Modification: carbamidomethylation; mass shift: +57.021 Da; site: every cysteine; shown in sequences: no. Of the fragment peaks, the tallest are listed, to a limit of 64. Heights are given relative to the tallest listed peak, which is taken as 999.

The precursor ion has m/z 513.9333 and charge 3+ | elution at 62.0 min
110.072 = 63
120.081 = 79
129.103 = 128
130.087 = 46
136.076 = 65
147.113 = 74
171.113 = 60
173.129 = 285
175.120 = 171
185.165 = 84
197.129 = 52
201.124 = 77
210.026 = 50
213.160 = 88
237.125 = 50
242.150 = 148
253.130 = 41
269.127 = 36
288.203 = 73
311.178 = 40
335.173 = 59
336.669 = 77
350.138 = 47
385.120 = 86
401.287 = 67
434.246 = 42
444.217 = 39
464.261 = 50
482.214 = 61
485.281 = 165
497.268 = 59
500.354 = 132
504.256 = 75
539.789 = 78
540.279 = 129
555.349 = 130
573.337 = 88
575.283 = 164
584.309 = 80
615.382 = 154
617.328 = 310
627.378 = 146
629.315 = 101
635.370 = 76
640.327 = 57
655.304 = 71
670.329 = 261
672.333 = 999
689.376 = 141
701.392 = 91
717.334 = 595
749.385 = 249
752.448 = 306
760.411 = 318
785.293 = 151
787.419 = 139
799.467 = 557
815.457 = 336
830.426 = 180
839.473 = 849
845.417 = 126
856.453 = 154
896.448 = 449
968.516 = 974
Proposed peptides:
1. SLGDAQESHDVLLR (0.99)
Formula: C64H106N20O24; Error: +6.0 ppm; Cleavages seen: 10 of 13; Source protein: Putative transmembrane protein (BN1205_054570, V4ZBY1); Position in protein: 565-578; Taxon: Toxoplasma gondii; Measured neutral mass: 1538.778 Da
Peaks accounted for:
mz,ion
110.07,H immonium
173.13,a2+
175.12,y1+
201.12,b2+
288.20,y2+
401.29,y3+
500.35,y4+
539.79,y9-H2O++
540.28,y9-NH3++
584.31,y10++
615.38,y5+
670.33,y12++
752.45,y6+
839.47,y7+
968.52,y8+

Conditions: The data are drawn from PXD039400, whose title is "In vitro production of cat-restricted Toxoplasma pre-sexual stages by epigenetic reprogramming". The study covers Homo sapiens and Toxoplasma gondii RH. Experimental condition: strain: RH AP2XII-1 mAID / AP2XI-2 mAID; material: infected human foreskin fibroblast cells; genotype: AP2XII-1 and AP2XI-2 conditional double knockdown (auxin-inducible degron); treatment: indole-3-acetic acid (AP2 depletion); time: 48 h; medium: DMEM with 10% fetal bovine serum. The digesting enzyme was trypsin. Source instrument: Q Exactive HF.